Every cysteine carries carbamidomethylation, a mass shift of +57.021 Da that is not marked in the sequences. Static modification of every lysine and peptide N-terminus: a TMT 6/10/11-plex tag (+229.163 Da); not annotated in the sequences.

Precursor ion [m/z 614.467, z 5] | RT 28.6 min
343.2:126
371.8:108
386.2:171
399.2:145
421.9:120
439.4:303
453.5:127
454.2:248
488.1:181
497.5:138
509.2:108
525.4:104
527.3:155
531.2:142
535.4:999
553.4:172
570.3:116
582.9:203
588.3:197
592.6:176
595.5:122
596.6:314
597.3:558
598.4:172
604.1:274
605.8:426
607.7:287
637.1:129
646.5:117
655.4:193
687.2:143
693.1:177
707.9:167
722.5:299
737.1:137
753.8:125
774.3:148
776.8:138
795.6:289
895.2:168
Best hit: SHACGYSNSSGCGRPQNASSSCQSHR
ID confidence: very strong
Not ruled out: none found
PTMs: only the fixed ones
Formula: C115[13C]4H187N44[15N]O45S3
Explained intensity: 21%
Backbone bonds with an ion: 7 of 25
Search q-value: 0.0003
Measured neutral mass: 3067.299 Da
Residues the ladder does not order: S1-H2, Y6-S20, S21-C22, S24-R26
Peak assignments:
343.2:126 "b4++"
371.8:108 "b5++"
386.2:171 "unknown"
399.2:145 "y3"
421.9:120 "unknown"
439.4:303 "unknown"
453.5:127 "unknown"
454.2:248 "b2"
488.1:181 "unknown"
497.5:138 "unknown"
509.2:108 "unknown"
525.4:104 "b3"
527.3:155 "y4"
531.2:142 "unknown"
535.4:999 "unknown"
553.4:172 "unknown"
570.3:116 "unknown"
582.9:203 "unknown"
588.3:197 "unknown"
592.6:176 "unknown"
595.5:122 "unknown"
596.6:314 "unknown"
597.3:558 "b9++ or y16+++"
598.4:172 "unknown"
604.1:274 "unknown"
605.8:426 "unknown"
607.7:287 "unknown"
637.1:129 "unknown"
646.5:117 "unknown"
655.4:193 "unknown"
687.2:143 "y5 or y19-H2O+++"
693.1:177 "unknown"
707.9:167 "unknown"
722.5:299 "unknown"
737.1:137 "unknown"
753.8:125 "unknown"
774.3:148 "y6"
776.8:138 "unknown"
795.6:289 "unknown"
895.2:168 "unknown"

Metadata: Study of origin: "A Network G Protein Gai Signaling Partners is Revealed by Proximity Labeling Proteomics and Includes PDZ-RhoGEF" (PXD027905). Material from Homo sapiens was analysed. The protease here was trypsin. Mass spectrometer Orbitrap Fusion, fragmentation CID. Fragment m/z values are accurate only to about 0.5.